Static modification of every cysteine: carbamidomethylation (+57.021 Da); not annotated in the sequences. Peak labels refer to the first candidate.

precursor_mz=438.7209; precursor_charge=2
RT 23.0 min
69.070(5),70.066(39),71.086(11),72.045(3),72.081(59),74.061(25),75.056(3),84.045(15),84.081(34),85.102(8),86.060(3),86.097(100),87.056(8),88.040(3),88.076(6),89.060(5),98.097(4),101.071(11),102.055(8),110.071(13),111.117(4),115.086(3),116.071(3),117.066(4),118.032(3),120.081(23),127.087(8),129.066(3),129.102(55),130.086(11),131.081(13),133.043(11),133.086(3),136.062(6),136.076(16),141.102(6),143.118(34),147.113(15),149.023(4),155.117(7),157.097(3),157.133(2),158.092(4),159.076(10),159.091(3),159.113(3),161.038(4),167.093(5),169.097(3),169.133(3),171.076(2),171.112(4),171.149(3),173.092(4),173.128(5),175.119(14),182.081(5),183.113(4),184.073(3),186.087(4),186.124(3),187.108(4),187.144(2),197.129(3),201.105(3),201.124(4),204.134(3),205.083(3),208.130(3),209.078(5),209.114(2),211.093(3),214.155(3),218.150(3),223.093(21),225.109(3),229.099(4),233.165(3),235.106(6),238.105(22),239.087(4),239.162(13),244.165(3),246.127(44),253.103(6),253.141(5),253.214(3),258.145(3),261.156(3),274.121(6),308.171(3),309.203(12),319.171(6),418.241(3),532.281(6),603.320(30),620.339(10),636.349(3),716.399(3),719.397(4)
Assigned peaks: 175.119 y1 +R | 319.171 y3 +GS | 418.241 y4 +V | 532.281 y5 +N | 603.320 y6 +A | 716.399 y7 +I | 274.121 b2 +CI | 158.092 y1-NH3 | 133.043 a1 | 246.127 a2 | 72.081 immonium V | 86.097 immonium L/I | 87.056 immonium N
Proposed peptide: CIANVGSR
Probability: 0.85
Modified residues: only the fixed ones | Mass error: -1.2 ppm | Intensity explained: 31% | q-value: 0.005

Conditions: Conditions of this sample: material: lung. Enzyme: trypsin. Fragmentation mode: HCD.